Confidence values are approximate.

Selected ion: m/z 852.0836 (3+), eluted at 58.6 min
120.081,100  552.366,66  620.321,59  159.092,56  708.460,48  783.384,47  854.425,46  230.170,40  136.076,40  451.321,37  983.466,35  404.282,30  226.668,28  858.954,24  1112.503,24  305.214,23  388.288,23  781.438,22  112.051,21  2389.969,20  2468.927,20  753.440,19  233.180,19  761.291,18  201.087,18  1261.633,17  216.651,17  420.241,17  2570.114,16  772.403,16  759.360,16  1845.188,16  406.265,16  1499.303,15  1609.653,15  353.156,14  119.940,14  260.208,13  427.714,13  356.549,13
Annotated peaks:
m/z 451.321: y1+
m/z 552.366: y2+
m/z 708.460: y4+
m/z 420.241: b1+
m/z 620.321: b3+
m/z 783.384: b4+
m/z 854.425: b5+
m/z 983.466: b6+
m/z 1112.503: b7+
m/z 201.087: int(EA)
m/z 120.081: immonium F
m/z 136.076: immonium Y
m/z 159.092: immonium W
m/z 305.214: cleaved tag
Top hit: (+304.21)-DEAYAEEFGNETWGVTK(+304.21)
Est. probability: 0.99
Chemical formula: C102[13C]14H170N22[15N]4O38; Theoretical neutral mass: 2553.2520 Da; Precursor error: -9.0 ppm; Share of listed intensity explained: 55%; Neutral mass: 2553.229 Da

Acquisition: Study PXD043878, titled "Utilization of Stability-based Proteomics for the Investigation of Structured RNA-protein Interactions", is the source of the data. The material is from Homo sapiens. Sample conditions: strain: LNCaP; material: nuclear lysate. The digestion used trypsin. Acquired on Orbitrap Exploris 480 with HCD.